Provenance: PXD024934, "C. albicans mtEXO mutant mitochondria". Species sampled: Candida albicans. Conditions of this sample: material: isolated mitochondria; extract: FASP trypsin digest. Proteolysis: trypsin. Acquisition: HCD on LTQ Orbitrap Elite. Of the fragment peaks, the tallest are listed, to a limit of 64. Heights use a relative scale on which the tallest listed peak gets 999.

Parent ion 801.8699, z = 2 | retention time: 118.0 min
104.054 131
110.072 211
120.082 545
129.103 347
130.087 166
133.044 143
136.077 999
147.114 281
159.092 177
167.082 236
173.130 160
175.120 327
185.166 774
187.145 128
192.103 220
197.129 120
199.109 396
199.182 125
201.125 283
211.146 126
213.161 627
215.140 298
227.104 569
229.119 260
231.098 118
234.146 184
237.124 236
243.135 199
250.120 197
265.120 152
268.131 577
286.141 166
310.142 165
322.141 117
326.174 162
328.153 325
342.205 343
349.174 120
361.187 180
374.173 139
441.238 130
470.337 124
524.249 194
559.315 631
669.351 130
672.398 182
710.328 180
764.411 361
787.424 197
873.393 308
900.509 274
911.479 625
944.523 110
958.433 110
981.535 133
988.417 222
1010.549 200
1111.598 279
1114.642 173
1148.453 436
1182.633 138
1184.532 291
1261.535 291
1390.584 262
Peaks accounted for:
175.120: y1 +R
361.187: y3 +GE
524.249: y4 +Y
710.328: y5 +W
873.393: y6 +Y
988.417: y7 +D
1148.453: y8 +C[+57.0215]
1261.535: y9 +L
1390.584: y10 +E
213.161: b2 +VL
342.205: b3 +E
185.166: a2
133.044: immonium C(cam)
136.077: immonium Y
159.092: immonium W
Peptide call: VLELC[+57.0215]DYWYGER
Match confidence: 0.99
Modified residues: carbamidomethylation on C5
Calculated monoisotopic mass: 1601.7184 Da
Mass error: +4.3 ppm
Share of listed intensity explained: 32%
Protein's organism: Candida albicans